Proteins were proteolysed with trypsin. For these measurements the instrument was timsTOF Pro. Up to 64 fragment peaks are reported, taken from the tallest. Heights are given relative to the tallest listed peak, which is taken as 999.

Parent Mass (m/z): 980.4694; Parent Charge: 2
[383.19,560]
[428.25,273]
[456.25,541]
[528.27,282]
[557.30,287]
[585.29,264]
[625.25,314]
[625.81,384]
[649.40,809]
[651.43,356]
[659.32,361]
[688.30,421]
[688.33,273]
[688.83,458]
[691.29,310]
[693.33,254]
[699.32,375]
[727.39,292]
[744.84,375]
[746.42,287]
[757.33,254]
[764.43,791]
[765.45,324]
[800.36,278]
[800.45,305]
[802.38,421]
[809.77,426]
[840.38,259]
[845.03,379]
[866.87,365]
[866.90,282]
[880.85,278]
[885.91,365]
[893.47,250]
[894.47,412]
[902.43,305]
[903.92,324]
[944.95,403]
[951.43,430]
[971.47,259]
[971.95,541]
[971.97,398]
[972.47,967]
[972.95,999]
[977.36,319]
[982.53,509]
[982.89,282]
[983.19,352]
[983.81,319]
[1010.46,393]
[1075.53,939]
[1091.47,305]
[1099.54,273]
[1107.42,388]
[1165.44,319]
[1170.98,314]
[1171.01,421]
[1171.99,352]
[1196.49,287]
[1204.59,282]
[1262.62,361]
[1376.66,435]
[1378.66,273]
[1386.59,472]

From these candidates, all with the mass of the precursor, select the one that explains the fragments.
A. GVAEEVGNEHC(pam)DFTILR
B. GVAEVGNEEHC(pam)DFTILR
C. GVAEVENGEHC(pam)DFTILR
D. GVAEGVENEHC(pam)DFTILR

Selected: C, GVAEVENGEHC(pam)DFTILR.

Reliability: 99%
Peak identities: a5 (428.25) | b5 (456.25) | a6 (557.30) | b6 (585.29) | y5 (649.40) | y11^2+ (688.33) | y11^2+ M+1 (688.83) | b7 (699.32) | y6-H2O (746.42) | y6 (764.43) | y13^2+ (802.38) | y14^2+ (866.90) | y15^2+ (902.43) | p-H2O^2+ (971.47) | p-NH3^2+ (971.95) | p-H2O^2+ M+1 (971.97) | y8 (1075.53) | b11 (1196.49) | y9 (1204.59)